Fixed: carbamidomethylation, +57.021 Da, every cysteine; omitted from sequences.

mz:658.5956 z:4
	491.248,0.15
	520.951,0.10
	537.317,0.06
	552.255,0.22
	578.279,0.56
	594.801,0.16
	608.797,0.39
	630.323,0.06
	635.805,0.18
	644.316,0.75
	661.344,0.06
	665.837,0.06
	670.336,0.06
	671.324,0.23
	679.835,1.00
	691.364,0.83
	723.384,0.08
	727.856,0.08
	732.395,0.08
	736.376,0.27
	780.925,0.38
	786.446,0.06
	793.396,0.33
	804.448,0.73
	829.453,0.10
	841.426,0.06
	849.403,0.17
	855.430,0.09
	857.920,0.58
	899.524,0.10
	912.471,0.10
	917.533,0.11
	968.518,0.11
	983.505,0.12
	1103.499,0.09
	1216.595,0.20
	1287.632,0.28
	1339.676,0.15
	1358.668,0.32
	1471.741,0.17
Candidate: NNFPHLHENLAALNELLISSEGAK
Match probability: 0.90
Mods: none
Chemical formula: C116H183N33O37
Precursor mass error: +3.0 ppm
Bond coverage: 11 of 23
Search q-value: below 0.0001
Order not fixed by the main ion series: N1-N9, S20-K24
Annotated peaks: 491.248 (y5); 552.255 (b9^2); 578.279 (y6); 608.797 (b10^2); 635.805 (b11-NH3^2); 644.316 (b11^2); 671.324 (b12-NH3^2); 679.835 (b12^2); 691.364 (y7); 736.376 (b13^2); 793.396 (b14^2); 804.448 (y8); 849.403 (b15-NH3^2); 857.920 (b15^2); 899.524 (y9-H2O); 917.533 (y9); 1103.499 (b9); 1216.595 (b10); 1287.632 (b11); 1358.668 (b12); 1471.741 (b13)

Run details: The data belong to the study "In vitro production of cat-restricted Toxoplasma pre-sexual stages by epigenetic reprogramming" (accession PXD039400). The study's record names Homo sapiens and Toxoplasma gondii RH. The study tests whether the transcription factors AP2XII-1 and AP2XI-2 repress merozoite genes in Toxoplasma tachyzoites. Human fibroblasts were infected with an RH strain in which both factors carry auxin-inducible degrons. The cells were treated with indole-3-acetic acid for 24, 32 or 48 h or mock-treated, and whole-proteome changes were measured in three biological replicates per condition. The proteins underwent trypsin digestion. These spectra were measured on Q Exactive HF.